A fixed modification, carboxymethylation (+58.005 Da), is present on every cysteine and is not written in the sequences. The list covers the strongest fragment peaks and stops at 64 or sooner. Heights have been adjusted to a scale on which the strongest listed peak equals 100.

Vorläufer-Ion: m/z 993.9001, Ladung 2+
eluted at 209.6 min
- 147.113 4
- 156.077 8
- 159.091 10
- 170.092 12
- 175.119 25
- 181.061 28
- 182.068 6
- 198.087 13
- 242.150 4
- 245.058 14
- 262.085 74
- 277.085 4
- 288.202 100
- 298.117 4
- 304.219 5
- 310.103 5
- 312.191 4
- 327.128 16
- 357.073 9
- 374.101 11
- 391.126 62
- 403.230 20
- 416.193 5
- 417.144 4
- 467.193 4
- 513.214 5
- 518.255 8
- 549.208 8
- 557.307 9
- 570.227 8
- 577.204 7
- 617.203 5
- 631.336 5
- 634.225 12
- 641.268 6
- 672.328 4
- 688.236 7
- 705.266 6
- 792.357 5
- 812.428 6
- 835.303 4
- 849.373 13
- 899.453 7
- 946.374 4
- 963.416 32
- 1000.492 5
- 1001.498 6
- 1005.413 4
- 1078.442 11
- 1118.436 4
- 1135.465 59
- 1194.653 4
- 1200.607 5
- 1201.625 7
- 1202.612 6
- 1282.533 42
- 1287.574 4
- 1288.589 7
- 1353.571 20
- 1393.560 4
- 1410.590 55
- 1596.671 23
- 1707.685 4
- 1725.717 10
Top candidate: NM(+15.99)EWGAFGDNGCLDDIR, 85% / NM(+15.99)EWGAFGDNGCLDDLR, 15%
The I/L forms fit the peaks equally well.
Calculated monoisotopic mass: 1985.7884 Da; Error: -1.4 ppm; Bond coverage: 15 of 16; Measured neutral mass: 1985.786 Da
Peaks accounted for, taking the likeliest candidate:
- 159.091: immonium W
- 175.119: y1
- 198.087: b2-CH4SO
- 245.058: b2-NH3
- 262.085: b2
- 277.085: internal-M(+15.99)E
- 288.202: y2
- 327.128: b3-CH4SO
- 374.101: b3-NH3
- 391.126: b3
- 403.230: y3
- 518.255: y4
- 549.208: a4
- 570.227: b5-CH4SO
- 577.204: b4
- 617.203: b5-NH3
- 631.336: y5
- 634.225: b5
- 641.268: b6-CH4SO
- 688.236: b6-NH3
- 705.266: b6
- 792.357: y6
- 835.303: b7-NH3
- 849.373: y7
- 963.416: y8
- 1078.442: y9
- 1118.436: y10-NH3
- 1135.465: y10
- 1282.533: y11
- 1353.571: y12
- 1393.560: y13-NH3
- 1410.590: y13
- 1596.671: y14
- 1725.717: y15

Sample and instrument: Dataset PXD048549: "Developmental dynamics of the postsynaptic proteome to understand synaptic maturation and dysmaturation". The study covers Callithrix jacchus and Mus musculus. Proteins were subjected to digestion with trypsin. These are HCD spectra acquired on Q Exactive HF-X.